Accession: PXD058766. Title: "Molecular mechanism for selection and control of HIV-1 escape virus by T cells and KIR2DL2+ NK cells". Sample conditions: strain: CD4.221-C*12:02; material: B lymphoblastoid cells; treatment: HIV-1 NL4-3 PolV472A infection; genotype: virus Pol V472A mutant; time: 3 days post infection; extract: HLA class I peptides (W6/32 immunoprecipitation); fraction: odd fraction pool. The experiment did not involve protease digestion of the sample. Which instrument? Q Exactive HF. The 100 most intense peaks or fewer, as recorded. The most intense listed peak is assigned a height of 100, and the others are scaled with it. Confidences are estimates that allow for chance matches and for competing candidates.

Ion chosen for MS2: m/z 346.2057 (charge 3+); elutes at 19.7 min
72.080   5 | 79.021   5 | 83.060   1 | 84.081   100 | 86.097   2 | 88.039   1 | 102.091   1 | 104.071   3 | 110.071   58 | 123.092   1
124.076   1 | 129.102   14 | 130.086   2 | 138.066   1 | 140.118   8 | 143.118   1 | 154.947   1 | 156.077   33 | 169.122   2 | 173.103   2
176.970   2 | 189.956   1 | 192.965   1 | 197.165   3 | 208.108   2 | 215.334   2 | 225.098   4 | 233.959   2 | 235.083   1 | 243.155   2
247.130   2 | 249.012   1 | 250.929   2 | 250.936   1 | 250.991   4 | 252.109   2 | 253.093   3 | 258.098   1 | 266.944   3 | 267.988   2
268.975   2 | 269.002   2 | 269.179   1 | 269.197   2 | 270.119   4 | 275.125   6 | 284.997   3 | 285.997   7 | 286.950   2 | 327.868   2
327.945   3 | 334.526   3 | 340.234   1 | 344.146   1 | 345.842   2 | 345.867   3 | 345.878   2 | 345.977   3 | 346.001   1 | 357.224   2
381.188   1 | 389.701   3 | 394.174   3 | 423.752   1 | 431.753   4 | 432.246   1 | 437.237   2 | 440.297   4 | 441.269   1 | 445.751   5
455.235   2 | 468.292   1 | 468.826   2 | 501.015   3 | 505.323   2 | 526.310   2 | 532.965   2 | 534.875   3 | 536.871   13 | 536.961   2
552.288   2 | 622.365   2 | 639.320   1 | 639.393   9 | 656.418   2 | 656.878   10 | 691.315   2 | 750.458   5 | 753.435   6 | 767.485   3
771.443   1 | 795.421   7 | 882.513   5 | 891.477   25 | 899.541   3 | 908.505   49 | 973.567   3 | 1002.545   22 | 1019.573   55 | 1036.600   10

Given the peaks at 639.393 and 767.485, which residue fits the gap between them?
A gap of 128.092 fits lysine (K), residue mass 128.095.

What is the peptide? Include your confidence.
1) KIRSPGKNH - 0.99

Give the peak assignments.
84.081 [imm K-NH3]; 86.097 [imm L/I]; 110.071 [imm H]; 138.066 [y1-H2O]; 156.077 [y1]; 252.109 [y2-H2O]; 253.093 [y2-NH3]; 270.119 [y2]; 357.224 [IRS internal]; 381.188 [y3-NH3]; 389.701 [y7-NH3^2]; 441.269 [b8^2]; 445.751 [y8-H2O^2]; 455.235 [y4]; 468.292 [b4-NH3]; 552.288 [y5]; 622.365 [b6-NH3]; 639.320 [y6]; 639.393 [b6]; 750.458 [b7-NH3]; 767.485 [b7]; 795.421 [y7]; 891.477 [y8-NH3]; 908.505 [y8]; 1036.600 [precursor]

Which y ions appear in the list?
y1, y2, y4, y5, y6, y7 and y8.

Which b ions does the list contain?
b6, b7 and b8.

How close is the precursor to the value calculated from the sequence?
Error in ppm: +1.5 (calculated m/z 346.2052).

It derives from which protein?
FMR1-interacting protein NUFIP1 (NUFIP1, Q9UHK0, Homo sapiens), residues 289 to 297.